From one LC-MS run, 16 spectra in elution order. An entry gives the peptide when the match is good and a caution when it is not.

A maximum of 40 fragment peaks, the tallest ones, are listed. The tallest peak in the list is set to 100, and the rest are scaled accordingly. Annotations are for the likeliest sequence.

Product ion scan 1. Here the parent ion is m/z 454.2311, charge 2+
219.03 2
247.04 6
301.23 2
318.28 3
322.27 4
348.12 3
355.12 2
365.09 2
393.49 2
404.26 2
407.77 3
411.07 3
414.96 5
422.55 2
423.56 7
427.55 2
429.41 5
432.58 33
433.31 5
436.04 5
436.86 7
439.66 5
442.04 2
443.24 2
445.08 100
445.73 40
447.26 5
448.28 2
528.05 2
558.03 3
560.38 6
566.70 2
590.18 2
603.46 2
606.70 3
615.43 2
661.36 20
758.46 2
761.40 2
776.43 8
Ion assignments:
318.28  y2 +K[Carbamyl]K
447.26  y3 +E
560.38  y4 +I
661.36  y5 +T
776.43  y6 +D
247.04  b2 +MD
348.12  b3 +T
590.18  b5 +IE
433.31  a4
445.08  precursor-H2O++
448.28  y3 isotope
ID: MDTIEK[Carbamyl]K
Assignment confidence: 90%
Error: -0.5 ppm
Explained intensity: 51%
Bonds covered: 5 of 6
Taxon: Bacillus subtilis
Order not shown by the fragments: K6-K7

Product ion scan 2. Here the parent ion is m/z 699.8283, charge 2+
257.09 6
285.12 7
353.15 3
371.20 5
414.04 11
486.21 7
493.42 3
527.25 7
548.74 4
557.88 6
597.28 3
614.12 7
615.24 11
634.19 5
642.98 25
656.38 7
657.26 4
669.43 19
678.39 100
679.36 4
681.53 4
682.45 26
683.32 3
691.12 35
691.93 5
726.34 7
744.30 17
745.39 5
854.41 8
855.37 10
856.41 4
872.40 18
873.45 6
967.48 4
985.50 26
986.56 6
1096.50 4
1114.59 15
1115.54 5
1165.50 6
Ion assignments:
371.20  y3 +HSK
486.21  y4 +D
615.24  y5 +E
744.30  y6 +E
872.40  y7 +Q
985.50  y8 +L
493.42  y8++
1114.59  y9 +E
557.88  y9++
642.98  y11++ +GL
285.12  b3 +[Carbamyl]-AGL
414.04  b4 +E
527.25  b5 +L
1165.50  b10
353.15  y3-H2O
597.28  y5-H2O
726.34  y6-H2O
854.41  y7-H2O
855.37  y7-NH3
967.48  y8-H2O
1096.50  y9-H2O
548.74  y9-H2O++
257.09  a3
691.12  precursor-H2O++
745.39  y6 isotope
856.41  y7-NH3 isotope
873.45  y7 isotope
986.56  y8 isotope
1115.54  y9 isotope
ID: [Carbamyl]-AGLELQEEDHSK
Assignment confidence: 90%
Error: -0.2 ppm
Explained intensity: 60%
Bonds covered: 9 of 11
Taxon: Bacillus subtilis
Order not shown by the fragments: G2-L3, S11-K12

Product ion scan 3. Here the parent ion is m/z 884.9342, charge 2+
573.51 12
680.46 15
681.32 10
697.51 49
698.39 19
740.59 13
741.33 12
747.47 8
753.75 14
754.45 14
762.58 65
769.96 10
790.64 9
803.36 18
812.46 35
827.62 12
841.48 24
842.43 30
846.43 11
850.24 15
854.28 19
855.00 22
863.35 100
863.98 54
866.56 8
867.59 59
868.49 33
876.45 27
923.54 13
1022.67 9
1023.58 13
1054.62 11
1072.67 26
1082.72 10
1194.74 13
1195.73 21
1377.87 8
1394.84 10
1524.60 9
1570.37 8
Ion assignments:
747.47  y6
846.43  y7 +V
1072.67  y9 +PE
697.51  b6
923.54  b8 +PE
1022.67  b9 +V
1394.84  b12 +NEE
762.58  b13++ +E
1054.62  y9-H2O
680.46  b6-NH3
1377.87  b12-NH3
698.39  b6 isotope
ID: [Carbamyl]-GGVRFHPEVNEEEVK
Assignment confidence: 25%
Not ruled out: another sequence or form (75%)

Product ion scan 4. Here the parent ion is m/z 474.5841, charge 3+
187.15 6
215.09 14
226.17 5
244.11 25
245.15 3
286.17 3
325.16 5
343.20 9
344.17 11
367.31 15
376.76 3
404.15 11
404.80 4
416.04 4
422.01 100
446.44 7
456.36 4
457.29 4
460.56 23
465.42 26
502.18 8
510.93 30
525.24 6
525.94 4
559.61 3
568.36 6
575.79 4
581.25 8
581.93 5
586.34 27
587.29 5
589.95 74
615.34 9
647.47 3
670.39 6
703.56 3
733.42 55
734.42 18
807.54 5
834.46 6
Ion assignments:
187.15  y3++ +EPK
502.18  y4 +E
615.34  y5 +I
376.76  y6++ +H
575.79  y9++ +RIE
422.01  y10+++ +I
215.09  b3++ +[Carbamyl]-DIR
670.39  b5 +IE
807.54  b6 +H
404.15  b6++
460.56  b7++ +I
525.24  b8++ +E
589.95  b9++ +E
226.17  y2-H2O
244.11  y2 or a2
ID: [Carbamyl]-DIRIEHIEEPK
Assignment confidence: 75%
Not ruled out: another sequence or form (25%)

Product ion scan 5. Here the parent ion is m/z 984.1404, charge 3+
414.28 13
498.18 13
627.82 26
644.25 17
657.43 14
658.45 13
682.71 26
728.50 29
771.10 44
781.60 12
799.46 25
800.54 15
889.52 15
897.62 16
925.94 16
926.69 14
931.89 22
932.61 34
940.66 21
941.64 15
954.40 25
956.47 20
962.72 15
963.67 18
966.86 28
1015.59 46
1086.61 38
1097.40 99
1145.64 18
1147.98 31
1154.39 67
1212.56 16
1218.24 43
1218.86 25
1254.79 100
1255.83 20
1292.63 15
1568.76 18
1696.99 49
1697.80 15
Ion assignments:
414.28  y4
657.43  y6 +EN
728.50  y7 +A
799.46  y8 +A
1015.59  y10 +SE
1086.61  y11 +A
1254.79  y13 +PA
627.82  y13++
1097.40  y21++
1154.39  y22++ +N
1218.24  y24++ +GA
644.25  b6
1568.76  b14
1696.99  b15 +Q
897.62  b16++ +P
1147.98  b22++
800.54  y8 isotope
1255.83  y13 isotope
1697.80  b15 isotope
ID: [Carbamyl]-IETEGANPAEQKQEQPAASEAAENPVAK
Assignment confidence: 35%
Not ruled out: another sequence or form (65%)

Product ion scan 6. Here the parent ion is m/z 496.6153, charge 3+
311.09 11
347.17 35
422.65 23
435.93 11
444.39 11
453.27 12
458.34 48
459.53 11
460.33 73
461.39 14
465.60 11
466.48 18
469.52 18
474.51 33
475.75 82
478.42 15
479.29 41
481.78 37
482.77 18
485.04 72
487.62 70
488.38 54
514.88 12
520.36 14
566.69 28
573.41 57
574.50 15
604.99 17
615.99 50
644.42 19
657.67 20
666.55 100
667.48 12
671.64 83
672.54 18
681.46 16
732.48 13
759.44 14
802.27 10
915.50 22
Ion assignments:
347.17  y3 +LSK
460.33  y4 +I
573.41  y5 +L
644.42  y6 +A
759.44  y7 +D
615.99  y11++
666.55  y12++ +T
422.65  b7++
915.50  b8 +A
458.34  b8++
514.88  b9++ +L
671.64  b12++ +ILS
461.39  y4 isotope
574.50  y5 isotope
ID: [Carbamidomethyl]-VTKVEDDALILSK
Assignment confidence: 85%
Not ruled out: another sequence or form (15%)
Error: -0.1 ppm
Explained intensity: 46%
Bonds covered: 8 of 12
Taxon: Bacillus subtilis
Order not shown by the fragments: K3-D6, L11-S12

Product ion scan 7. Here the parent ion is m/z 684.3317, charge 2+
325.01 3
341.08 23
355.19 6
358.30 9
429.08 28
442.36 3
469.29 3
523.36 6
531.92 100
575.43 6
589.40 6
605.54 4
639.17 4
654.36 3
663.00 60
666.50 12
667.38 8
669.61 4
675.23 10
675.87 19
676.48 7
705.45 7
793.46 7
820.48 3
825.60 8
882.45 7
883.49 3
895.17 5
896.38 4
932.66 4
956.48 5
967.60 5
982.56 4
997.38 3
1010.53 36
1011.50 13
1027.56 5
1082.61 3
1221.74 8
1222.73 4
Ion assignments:
358.30  y3 +PNK
793.46  y6 +FC[Carbamidomethyl]Q
531.92  y8++ +IR
589.40  y9++ +D
575.43  b4
882.45  b6 +FC[Carbamidomethyl]
1010.53  b7 +Q
1221.74  b9 +PN
469.29  y4-NH3
705.45  b5-NH3
982.56  a7
675.23  precursor-H2O++
883.49  b6 isotope
1011.50  b7 isotope
1222.73  b9 isotope
ID: [Carbamyl]-FDIRFC[Carbamidomethyl]QPNK
Assignment confidence: 90%
Error: +2.7 ppm
Explained intensity: 49%
Bonds covered: 6 of 9
Taxon: Bacillus subtilis
Order not shown by the fragments: I3-R4, F5-C6, P8-N9

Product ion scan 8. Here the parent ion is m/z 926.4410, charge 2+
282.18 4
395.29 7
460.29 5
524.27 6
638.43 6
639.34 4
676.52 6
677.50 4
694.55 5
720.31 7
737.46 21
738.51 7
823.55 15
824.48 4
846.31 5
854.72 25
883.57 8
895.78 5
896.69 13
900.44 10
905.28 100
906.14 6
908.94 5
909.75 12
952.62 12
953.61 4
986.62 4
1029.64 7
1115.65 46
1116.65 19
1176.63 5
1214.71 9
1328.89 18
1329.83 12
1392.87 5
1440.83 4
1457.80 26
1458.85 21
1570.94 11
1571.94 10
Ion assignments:
460.29  y4
676.52  y6 +TD
823.55  y7 +F
952.62  y8 +E
1115.65  y9 +Y
1214.71  y10 +V
1328.89  y11 +N
1457.80  y12 +E
1570.94  y13 +I
854.72  y14++ +H
282.18  b2 +[Carbamyl]-TH
395.29  b3 +I
524.27  b4 +E
638.43  b5 +N
737.46  b6 +V
900.44  b7 +Y
1029.64  b8 +E
1176.63  b9 +F
1392.87  b11 +TD
1440.83  y12-NH3
883.57  b7-NH3
738.51  b6 isotope
824.48  y7 isotope
953.61  y8 isotope
1116.65  y9 isotope
1329.83  y11 isotope
1458.85  y12 isotope
1571.94  y13 isotope
ID: [Carbamyl]-THIENVYEFTDELAK
Assignment confidence: 85%
Not ruled out: another sequence or form (15%)
Error: -0.7 ppm
Explained intensity: 66%
Bonds covered: 10 of 14
Taxon: Bacillus subtilis
Order not shown by the fragments: T10-D11, E12-K15

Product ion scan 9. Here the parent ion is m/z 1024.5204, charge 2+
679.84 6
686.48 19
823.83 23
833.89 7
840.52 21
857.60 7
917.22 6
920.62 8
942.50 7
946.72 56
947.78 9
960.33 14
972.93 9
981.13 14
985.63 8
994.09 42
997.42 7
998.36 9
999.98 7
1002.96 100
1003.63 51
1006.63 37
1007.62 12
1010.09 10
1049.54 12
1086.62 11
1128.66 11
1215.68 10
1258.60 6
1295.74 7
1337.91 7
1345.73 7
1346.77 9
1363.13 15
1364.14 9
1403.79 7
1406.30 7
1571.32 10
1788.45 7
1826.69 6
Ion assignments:
686.48  y7
920.62  y9 +SF
1049.54  y10 +E
1295.74  y12 +FV
840.52  y15++ +RVE
946.72  y17++ +PD
1128.66  b9
1215.68  b10 +S
1345.73  b11-NH3
942.50  b17-H2O++
ID: [Carbamyl]-IPDRVEFVESFPQTGVGK
Assignment confidence: 35%
Not ruled out: another sequence or form (65%)

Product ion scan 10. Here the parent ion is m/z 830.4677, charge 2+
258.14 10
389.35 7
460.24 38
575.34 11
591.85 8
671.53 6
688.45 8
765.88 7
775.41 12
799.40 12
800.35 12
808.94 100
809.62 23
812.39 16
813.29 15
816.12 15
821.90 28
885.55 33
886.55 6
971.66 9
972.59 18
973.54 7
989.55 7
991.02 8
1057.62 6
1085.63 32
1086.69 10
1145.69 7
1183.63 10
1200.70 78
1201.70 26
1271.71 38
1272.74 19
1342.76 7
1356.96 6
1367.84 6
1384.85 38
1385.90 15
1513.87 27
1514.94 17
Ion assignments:
389.35  y3 +IEK
460.24  y4 +A
575.34  y5 +D
688.45  y6 +I
775.41  y7 +S
989.55  y9 +TL
1145.69  y10 +R
765.88  y14++
885.55  b8
972.59  b9 +S
1085.63  b10 +I
1200.70  b11 +D
1271.71  b12 +A
1384.85  b13 +I
1513.87  b14 +E
258.14  y2-H2O
971.66  y9-H2O
1342.76  y12-NH3
1183.63  b11-NH3
1367.84  b13-NH3
1057.62  a10
1356.96  a13
886.55  b8 isotope
973.54  b9 isotope
1086.69  b10 isotope
1201.70  b11 isotope
1272.74  b12 isotope
1385.90  b13 isotope
1514.94  b14 isotope
ID: [Carbamyl]-SVATIRTLSIDAIEK
Assignment confidence: 85%
Not ruled out: another sequence or form (15%)
Error: +0.3 ppm
Explained intensity: 68%
Bonds covered: 10 of 14
Taxon: Bacillus subtilis
Order not shown by the fragments: V2-I5, T7-L8

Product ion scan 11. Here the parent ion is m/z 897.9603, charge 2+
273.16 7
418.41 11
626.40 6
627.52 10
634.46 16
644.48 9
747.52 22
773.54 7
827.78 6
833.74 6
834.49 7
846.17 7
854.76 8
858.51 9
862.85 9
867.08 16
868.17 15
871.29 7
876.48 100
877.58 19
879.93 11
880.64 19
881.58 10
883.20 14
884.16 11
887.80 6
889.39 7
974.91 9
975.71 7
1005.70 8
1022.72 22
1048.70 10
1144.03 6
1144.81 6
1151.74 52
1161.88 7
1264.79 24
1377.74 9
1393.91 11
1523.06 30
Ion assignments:
418.41  y4
634.46  y6 +TD
747.52  y7 +L
1022.72  y9 +QF
1151.74  y10 +E
1264.79  y11 +I
1393.91  y12 +E
1523.06  y13 +E
273.16  b2 +TK[Carbamyl]
644.48  b5 +EEI
773.54  b6 +E
1048.70  b8 +QF
1161.88  b9 +L
1377.74  b11 +TD
1005.70  y9-NH3
626.40  b5-H2O
627.52  b5-NH3
1144.81  b9-NH3
ID: TK[Carbamyl]EEIEQFLTDSLAK
Assignment confidence: 65%
Not ruled out: [Carbamyl]-TKEEIEQFLTDSLAK (25%)
Positional isomers that this scan does not fully resolve.
Taxon: Bacillus subtilis

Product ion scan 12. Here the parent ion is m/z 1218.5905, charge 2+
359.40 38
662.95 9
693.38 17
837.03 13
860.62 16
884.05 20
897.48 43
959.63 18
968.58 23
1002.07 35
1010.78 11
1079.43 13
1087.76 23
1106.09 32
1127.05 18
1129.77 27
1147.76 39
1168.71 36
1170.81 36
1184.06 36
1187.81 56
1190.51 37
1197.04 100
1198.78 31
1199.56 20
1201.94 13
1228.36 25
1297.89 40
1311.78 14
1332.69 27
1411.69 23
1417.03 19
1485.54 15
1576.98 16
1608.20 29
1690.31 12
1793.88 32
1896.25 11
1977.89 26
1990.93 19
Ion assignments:
860.62  y8
959.63  y9 +V
1087.76  y10 +Q
1297.89  y12 +PI
1411.69  y13 +N
1002.07  y19++
1147.76  y21++ +QY
897.48  b7
968.58  b8 +A
1576.98  b14
1990.93  b18
1332.69  b12-NH3
ID: [Carbamyl]-VQYGYNEAGNPIQVIDDAEGLK
Assignment confidence: 90%
Error: +2.4 ppm
Explained intensity: 30%
Bonds covered: 10 of 21
Taxon: Bacillus subtilis
Order not shown by the fragments: Q2-Y3, G4-E7, P11-I12, I15-A18, E19-K22

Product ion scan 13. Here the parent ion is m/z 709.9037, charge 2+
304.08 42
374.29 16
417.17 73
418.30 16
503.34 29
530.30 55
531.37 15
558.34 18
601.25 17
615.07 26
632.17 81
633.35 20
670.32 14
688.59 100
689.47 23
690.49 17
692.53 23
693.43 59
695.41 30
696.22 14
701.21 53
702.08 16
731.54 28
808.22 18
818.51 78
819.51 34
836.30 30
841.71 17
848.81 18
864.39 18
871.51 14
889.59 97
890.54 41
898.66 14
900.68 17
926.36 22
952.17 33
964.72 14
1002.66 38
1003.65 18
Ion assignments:
374.29  y3 +RAK
503.34  y4 +E
731.54  y6 +VE
818.51  y7 +S
889.59  y8 +A
1002.66  y9 +L
558.34  y10++ +L
304.08  b2 +[Carbamyl]-IF
417.17  b3 +L
530.30  b4 +L
601.25  b5 +A
688.59  b6 +S
871.51  y8-H2O
670.32  b6-H2O
898.66  b8-H2O
632.17  y11++ or y5
701.21  precursor-H2O++
418.30  b3 isotope
531.37  b4 isotope
689.47  b6 isotope
819.51  y7 isotope
890.54  y8 isotope
1003.65  y9 isotope
ID: [Carbamyl]-IFLLASVEERAK
Assignment confidence: 90%
Error: -0.0 ppm
Explained intensity: 70%
Bonds covered: 7 of 11
Taxon: Bacillus subtilis
Order not shown by the fragments: I1-F2, V7-E8, R10-K12

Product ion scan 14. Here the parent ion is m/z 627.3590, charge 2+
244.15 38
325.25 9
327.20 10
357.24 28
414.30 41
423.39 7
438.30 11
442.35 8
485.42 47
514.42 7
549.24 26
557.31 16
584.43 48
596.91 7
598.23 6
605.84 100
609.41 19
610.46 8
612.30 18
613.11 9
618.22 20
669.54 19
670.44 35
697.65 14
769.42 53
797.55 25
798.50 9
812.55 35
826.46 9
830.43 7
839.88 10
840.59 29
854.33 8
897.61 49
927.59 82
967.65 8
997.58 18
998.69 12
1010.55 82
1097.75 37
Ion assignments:
244.15  y2 +PK
357.24  y3 +L
414.30  y4 +G
485.42  y5 +A
584.43  y6 +V
697.65  y7 +I
812.55  y8 +D
927.59  y9 +D
1097.75  y11 +GL
549.24  y11++
327.20  b3 +[Carbamyl]-LGL
442.35  b4 +D
557.31  b5 +D
670.44  b6 +I
769.42  b7 +V
840.59  b8 +A
897.61  b9 +G
1010.55  b10 +L
618.22  precursor-H2O++
ID: [Carbamyl]-LGLDDIVAGLPK
Assignment confidence: 90%
Error: +0.6 ppm
Explained intensity: 68%
Bonds covered: 9 of 11
Taxon: Bacillus subtilis
Order not shown by the fragments: G2-L3, P11-K12

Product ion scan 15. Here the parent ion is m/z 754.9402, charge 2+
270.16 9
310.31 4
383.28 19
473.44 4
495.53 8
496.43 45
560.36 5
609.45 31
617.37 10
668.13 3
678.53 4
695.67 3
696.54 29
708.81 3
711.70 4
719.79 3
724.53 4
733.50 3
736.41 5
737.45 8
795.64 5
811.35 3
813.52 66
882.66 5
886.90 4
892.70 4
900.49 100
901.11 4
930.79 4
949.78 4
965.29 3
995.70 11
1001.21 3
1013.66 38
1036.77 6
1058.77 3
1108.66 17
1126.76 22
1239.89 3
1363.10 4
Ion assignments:
310.31  y2 +YK
473.44  y3 +Y
560.36  y4 +S
617.37  y5 +G
813.52  y7 +PV
900.49  y8 +S
1013.66  y9 +L
1126.76  y10 +I
1239.89  y11 +I
270.16  b2 +[Carbamyl]-LL
383.28  b3 +I
496.43  b4 +I
609.45  b5 +L
696.54  b6 +S
892.70  b8 +PV
949.78  b9 +G
1036.77  b10 +S
882.66  y8-H2O
995.70  y9-H2O
1108.66  y10-H2O
678.53  b6-H2O
ID: [Carbamyl]-LLIILSPVGSYYK
Assignment confidence: 90%
Error: +0.5 ppm
Explained intensity: 85%
Bonds covered: 9 of 12
Taxon: Bacillus subtilis
Order not shown by the fragments: L1-L2, P7-V8, Y12-K13

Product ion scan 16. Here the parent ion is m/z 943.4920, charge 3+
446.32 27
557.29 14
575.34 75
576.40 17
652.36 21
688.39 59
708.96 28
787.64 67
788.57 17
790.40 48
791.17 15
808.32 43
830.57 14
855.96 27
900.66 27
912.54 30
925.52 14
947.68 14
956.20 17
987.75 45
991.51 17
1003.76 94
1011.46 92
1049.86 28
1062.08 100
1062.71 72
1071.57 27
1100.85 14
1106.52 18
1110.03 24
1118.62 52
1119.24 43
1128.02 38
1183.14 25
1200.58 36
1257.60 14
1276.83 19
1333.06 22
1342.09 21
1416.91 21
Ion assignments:
446.32  y3 +WLK
575.34  y4 +E
688.39  y5 +L
787.64  y6 +V
900.66  y7 +L
987.75  y8 +S
1100.85  y9 +L
1011.46  y17++
1118.62  y19++ +NT
1200.58  y20++ +Y
808.32  b7
1128.02  b20++
1342.09  b23++ +EWL
557.29  y4-H2O
652.36  b12-H2O++
708.96  b13-H2O++
855.96  b15-H2O++
912.54  b16-H2O++
956.20  b17-H2O++
1183.14  b21-H2O++
1062.08  y18++ or b19-H2O++
576.40  y4 isotope
788.57  y6 isotope
ID: [Carbamyl]-ADSLYNTPPTFAIYMLSLVLEWLK
Assignment confidence: 80%
Not ruled out: another sequence or form (20%)

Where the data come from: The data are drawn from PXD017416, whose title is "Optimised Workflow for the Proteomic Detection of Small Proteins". The biological material was derived from Bacillus subtilis subsp. subtilis str. 168. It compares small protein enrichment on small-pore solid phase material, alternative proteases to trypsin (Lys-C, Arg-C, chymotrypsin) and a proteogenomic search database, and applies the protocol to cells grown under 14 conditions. Recorded for this sample: strain: 168 trp+; material: cells; extract: Lys-C digest; method: LTQ Orbitrap Elite, CID. The proteins underwent trypsin digestion. Peptide fragmentation: CID. Fragment m/z values are accurate only to about 0.5.